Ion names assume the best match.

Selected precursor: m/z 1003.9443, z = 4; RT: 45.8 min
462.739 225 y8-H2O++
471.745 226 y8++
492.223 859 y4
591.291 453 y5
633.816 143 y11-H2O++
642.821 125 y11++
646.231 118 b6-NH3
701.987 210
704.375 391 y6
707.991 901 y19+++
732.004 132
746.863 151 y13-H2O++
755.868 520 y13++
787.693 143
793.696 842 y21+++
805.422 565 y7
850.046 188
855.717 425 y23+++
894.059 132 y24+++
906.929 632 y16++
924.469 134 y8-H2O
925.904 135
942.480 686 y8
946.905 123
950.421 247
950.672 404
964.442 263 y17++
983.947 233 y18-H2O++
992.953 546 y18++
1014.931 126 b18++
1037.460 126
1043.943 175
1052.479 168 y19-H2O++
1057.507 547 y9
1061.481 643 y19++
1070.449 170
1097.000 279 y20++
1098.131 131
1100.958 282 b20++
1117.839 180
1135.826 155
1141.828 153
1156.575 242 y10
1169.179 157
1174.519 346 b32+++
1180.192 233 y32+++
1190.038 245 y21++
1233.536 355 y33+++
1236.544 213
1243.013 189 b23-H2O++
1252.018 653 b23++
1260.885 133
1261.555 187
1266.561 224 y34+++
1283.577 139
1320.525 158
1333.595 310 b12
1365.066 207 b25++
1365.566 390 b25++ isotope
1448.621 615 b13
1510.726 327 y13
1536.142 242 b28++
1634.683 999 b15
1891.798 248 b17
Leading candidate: TNVC[Carbamidomethyl]GMIQGTRDDADWAHGDSSQPEQVDHTLVGQC[Carbamidomethyl]K
Certainty: high, 99%
Runners-up: none
Modified residues: carbamidomethylation on C4 and carbamidomethylation on C35; Elemental formula: C163H254N52O61S3; Explained intensity: 82%; Bond coverage: 20 of 35; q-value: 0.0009; From protein: Meprin A subunit alpha (Mep1a, P28825); Residues: 273-308; Organism: Mus musculus; Measured neutral mass: 4011.748 Da

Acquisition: Source species: Mus musculus. Experimental condition: genotype: humanized sickle cell disease (Townes); material: urinary exosomes. The digesting enzyme was trypsin. Fragmentation was carried out by CID, with LTQ Orbitrap as the instrument.